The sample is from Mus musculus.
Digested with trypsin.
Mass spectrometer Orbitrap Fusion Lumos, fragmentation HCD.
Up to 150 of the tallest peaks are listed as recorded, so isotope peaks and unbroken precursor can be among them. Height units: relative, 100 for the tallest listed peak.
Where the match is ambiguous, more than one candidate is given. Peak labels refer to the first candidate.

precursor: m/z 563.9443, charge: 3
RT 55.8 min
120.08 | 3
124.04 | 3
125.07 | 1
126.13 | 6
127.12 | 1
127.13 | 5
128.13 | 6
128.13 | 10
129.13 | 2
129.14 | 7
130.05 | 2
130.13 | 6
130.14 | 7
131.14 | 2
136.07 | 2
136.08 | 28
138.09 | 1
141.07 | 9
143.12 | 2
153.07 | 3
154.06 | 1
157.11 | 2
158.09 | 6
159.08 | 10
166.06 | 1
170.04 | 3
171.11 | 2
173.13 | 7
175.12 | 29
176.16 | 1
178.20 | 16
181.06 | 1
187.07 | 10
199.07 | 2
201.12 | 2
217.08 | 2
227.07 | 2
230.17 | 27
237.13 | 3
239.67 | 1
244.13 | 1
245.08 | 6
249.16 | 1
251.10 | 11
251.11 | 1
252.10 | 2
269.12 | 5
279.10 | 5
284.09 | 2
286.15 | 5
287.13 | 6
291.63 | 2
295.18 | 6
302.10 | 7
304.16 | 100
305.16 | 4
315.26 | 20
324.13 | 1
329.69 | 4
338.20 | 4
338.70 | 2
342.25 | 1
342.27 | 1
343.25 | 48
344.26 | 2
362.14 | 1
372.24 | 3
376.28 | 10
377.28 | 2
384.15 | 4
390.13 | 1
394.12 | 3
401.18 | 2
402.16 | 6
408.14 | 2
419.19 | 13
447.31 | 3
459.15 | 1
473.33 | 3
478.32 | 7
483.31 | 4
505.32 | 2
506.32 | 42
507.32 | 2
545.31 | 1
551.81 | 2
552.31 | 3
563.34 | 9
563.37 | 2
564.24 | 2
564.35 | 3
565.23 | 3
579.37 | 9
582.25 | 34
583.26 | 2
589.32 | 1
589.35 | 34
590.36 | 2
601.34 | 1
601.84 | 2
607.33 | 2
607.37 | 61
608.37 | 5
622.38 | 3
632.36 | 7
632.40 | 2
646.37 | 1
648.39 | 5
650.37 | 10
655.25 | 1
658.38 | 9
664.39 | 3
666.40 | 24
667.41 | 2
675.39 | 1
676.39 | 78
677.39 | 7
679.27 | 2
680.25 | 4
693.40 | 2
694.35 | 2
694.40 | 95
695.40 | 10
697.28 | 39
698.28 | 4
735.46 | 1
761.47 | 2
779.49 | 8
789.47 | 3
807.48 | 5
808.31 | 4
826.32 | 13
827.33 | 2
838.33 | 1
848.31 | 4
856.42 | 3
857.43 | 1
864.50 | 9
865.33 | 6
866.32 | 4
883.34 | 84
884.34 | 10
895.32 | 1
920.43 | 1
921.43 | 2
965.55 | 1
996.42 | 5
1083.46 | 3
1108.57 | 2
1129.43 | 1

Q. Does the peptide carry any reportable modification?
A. Yes. To report: a TMT 6/10/11-plex tag on the N-terminus.

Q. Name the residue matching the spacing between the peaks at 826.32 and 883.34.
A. Gap of 57.02 observed, consistent with residue mass 57.02 for glycine (G).

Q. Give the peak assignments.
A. 175.12 [y1]; 304.16 [y2]; 419.19 [y3]; 582.25 [y4]; 291.63 [y4^2+]; 697.28 [y5]; 826.32 [y6]; 883.34 [y7]; 996.42 [y8]; 1083.46 [y9]; 343.25 [b1]; 506.32 [b2]; 607.37 [b3]; 694.40 [b4]; 807.48 [b5]; 864.50 [b6]; 1108.57 [b8]; 157.11 [y1-H2O]; 158.09 [y1-NH3]; 286.15 [y2-H2O]; 287.13 [y2-NH3]; 401.18 [y3-H2O]; 402.16 [y3-NH3]; 564.24 [y4-H2O]; 679.27 [y5-H2O]; 680.25 [y5-NH3]; 808.31 [y6-H2O]; 865.33 [y7-H2O]; 866.32 [y7-NH3]; 589.35 [b3-H2O]; 676.39 [b4-H2O]; 789.47 [b5-H2O]; 315.26 [a1]; 478.32 [a2]; 579.37 [a3]; 666.40 [a4]; 779.49 [a5]; 143.12 [int. IG-CO]; 159.08 [int. GE-CO]; 171.11 [int. IG]; 173.13 [int. SI-CO]; 187.07 [int. GE]; 201.12 [int. SI]; 217.08 [int. ED-CO]; 227.07 [int. ED-H2O]; 245.08 [int. ED]; 251.10 [int. DY-CO]; 279.10 [int. DY]; 284.09 [int. GED-H2O]; 302.10 [int. GED]; 390.13 [int. EDY-H2O]; 394.12 [int. DYD]; 408.14 [int. EDY]; 136.08 [Imm-Y]; 230.17 [cleaved tag]; 126.13 [reporter]; 127.12 [reporter]; 127.13 [reporter]; 128.13 [reporter]; 128.13 [reporter]; 129.13 [reporter]; 129.14 [reporter]; 130.13 [reporter]; 130.14 [reporter]; 131.14 [reporter]; 305.16 [y2 13C]; 344.26 [b1 13C]; 507.32 [b2 13C]; 583.26 [y4 13C]; 590.36 [b3-H2O 13C]; 608.37 [b3 13C]; 667.41 [a4 13C]; 677.39 [b4-H2O 13C]; 695.40 [b4 13C]; 698.28 [y5 13C]; 827.33 [y6 13C]; 884.34 [y7 13C]

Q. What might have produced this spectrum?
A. (tmt)-IYTSIGEDYDER, confident

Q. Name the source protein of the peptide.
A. Prohibitin 1 (Phb1, P67778), residues 106 to 117.

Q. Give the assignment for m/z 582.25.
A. What appears at m/z 582.25 is y4, namely the last 4 residues (YDER), charge 1+.